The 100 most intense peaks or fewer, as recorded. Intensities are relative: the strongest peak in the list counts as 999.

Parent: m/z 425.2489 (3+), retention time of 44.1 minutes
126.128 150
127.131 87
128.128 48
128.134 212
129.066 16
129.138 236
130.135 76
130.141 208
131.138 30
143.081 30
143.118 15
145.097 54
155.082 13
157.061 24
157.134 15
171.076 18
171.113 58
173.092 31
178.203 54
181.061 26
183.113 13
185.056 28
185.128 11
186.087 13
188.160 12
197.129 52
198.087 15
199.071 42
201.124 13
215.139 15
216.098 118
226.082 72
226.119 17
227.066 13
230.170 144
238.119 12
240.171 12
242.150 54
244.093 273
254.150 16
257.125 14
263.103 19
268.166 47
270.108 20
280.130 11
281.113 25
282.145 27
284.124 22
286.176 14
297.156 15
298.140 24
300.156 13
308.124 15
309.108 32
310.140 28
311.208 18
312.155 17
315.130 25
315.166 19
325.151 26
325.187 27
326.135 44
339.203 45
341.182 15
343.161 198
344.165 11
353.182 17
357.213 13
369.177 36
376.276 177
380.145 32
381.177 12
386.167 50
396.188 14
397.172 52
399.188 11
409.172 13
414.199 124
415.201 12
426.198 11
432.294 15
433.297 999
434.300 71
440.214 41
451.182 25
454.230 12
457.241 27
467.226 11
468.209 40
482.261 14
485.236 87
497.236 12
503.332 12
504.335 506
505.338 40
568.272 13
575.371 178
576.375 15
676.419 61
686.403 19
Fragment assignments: 376.276 (y1); 433.297 (y2); 504.335 (y3); 575.371 (y4); 676.419 (y5); 244.093 (b2); 343.161 (b3); 414.199 (b4); 485.236 (b5); 226.082 (b2-H2O); 227.066 (b2-NH3); 325.151 (b3-H2O); 326.135 (b3-NH3); 396.188 (b4-H2O); 397.172 (b4-NH3); 467.226 (b5-H2O); 468.209 (b5-NH3); 216.098 (a2); 315.166 (a3); 457.241 (a5); 129.066 (internal AG); 143.081 (internal AA); 143.118 (internal VA-CO); 145.097 (internal TA-CO); 155.082 (internal TA-H2O); 157.134 (internal AL-CO); 171.113 (internal VA); 173.092 (internal TA); 185.128 (internal AL); 197.129 (internal LT-H2O); 215.139 (internal LT); 242.150 (internal VAA); 268.166 (internal ALT-H2O); 282.145 (internal EVA-H2O); 286.176 (internal ALT); 300.156 (internal EVA); 357.213 (internal AALT); 230.170 (whole tag); 126.128 (reporter ion); 127.131 (reporter ion); 128.128 (reporter ion); 128.134 (reporter ion); 129.138 (reporter ion); 130.135 (reporter ion); 130.141 (reporter ion); 131.138 (reporter ion); 344.165 (b3 iso1); 415.201 (b4 iso1); 434.300 (y2 iso1); 505.338 (y3 iso1); 576.375 (y4 iso1)
Suggested sequence: NEVAALTAAGK[TMT6plex] 0.99
PTMs: a TMT 6/10/11-plex tag on K11; Chemical formula: C52[13C]4H97N14[15N]O18; Theoretical neutral mass: 1272.7241 Da; Precursor error: +0.6 ppm; Protein match: ATP synthase F(1) complex subunit gamma, mitochondrial (Atp5f1c, Q91VR2); Location: 116-126; Species: Mus musculus

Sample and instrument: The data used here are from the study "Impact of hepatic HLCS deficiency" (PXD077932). Sample source (organism): Mus musculus. Sample details: run type: fraction series; material: liver; genotype: Hlcs floxed; time: 24 h fasted; tmt mix: eGFP-injected control and iCre-injected Hlcs liver knockout; fraction: 20. Protein cleavage by trypsin. Measured on Orbitrap Fusion Lumos (HCD).